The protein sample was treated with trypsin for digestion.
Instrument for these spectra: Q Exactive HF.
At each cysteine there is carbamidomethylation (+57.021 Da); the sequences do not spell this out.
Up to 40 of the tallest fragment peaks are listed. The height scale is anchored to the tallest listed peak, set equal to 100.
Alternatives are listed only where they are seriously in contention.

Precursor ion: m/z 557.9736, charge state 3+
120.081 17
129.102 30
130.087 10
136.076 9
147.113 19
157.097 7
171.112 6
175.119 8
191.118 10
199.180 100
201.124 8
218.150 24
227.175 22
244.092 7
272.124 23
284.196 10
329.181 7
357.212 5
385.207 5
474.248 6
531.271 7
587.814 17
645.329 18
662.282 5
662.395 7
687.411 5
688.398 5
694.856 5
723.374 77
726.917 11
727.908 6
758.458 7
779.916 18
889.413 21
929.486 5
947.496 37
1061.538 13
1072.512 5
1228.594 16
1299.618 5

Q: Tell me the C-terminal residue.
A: Lysine [K].

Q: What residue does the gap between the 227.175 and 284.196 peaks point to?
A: The separation is 57.021, consistent with glycine (G) at residue mass 57.021.

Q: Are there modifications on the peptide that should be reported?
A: No, nothing to report.

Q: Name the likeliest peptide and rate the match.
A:
1. IIGVDLNPARFEEAK (prob. 0.99)

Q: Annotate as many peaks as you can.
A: y1 = 147.113 | y2 = 218.150 | y8 = 947.496 | y8²⁺ = 474.248 | y9 = 1061.538 | y9²⁺ = 531.271 | y10²⁺ = 587.814 | y11²⁺ = 645.329 | y12²⁺ = 694.856 | y13²⁺ = 723.374 | y14²⁺ = 779.916 | b2 = 227.175 | b3 = 284.196 | y1-H2O = 129.102 | y1-NH3 = 130.087 | y2-NH3 = 201.124 | y3-H2O = 329.181 | y8-H2O = 929.486 | a2 = 199.180 | internal GV = 157.097 | internal IG = 171.112 | internal GVD = 272.124 | internal IGVD = 385.207 | F immonium = 120.081

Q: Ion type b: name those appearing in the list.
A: b2 and b3.

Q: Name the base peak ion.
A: You are looking at a2 at m/z 199.180, which corresponds to the first 2 residues (II), charge 1+, minus CO.

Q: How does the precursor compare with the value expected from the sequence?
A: Calculated m/z 557.9737 implies an error of -0.1 ppm.